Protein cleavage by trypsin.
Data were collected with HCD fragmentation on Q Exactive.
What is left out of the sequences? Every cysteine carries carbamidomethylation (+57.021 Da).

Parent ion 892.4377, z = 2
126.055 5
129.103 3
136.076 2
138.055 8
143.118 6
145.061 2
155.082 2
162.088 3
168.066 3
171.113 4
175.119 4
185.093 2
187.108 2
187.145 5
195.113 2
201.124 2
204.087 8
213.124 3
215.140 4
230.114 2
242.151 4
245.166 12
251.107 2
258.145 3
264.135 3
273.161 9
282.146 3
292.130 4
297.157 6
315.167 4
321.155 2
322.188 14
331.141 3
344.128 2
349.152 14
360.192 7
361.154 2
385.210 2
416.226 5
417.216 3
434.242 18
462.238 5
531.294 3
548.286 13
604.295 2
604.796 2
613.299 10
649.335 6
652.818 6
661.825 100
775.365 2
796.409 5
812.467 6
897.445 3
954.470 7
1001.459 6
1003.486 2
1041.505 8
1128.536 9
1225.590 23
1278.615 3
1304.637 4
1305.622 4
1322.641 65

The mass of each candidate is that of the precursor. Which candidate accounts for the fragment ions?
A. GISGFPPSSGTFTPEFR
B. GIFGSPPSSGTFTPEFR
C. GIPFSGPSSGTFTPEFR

GISGFPPSSGTFTPEFR, labeled A.

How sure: very strong
Peak annotations: y1 = 175.119, y2 = 322.188, y4 = 548.286, y5 = 649.335, y6 = 796.409, y7 = 897.445, y8 = 954.470, y9 = 1041.505, y10 = 1128.536, y11 = 1225.590, y11++ = 613.299, y12 = 1322.641, y12++ = 661.825, b2 = 171.113, b3 = 258.145, b4 = 315.167, b5 = 462.238, y11-H2O++ = 604.295, y12-H2O = 1304.637, y12-NH3 = 1305.622, y12-H2O++ = 652.818, b4-H2O = 297.157, a2 = 143.118, a5 = 434.242, SG internal = 145.061, PS internal = 185.093, PP internal = 195.113, IS internal = 201.124, PPS-H2O internal = 264.135, PPS internal = 282.146, SGF internal = 292.130, y11-H2O++ isotope = 604.796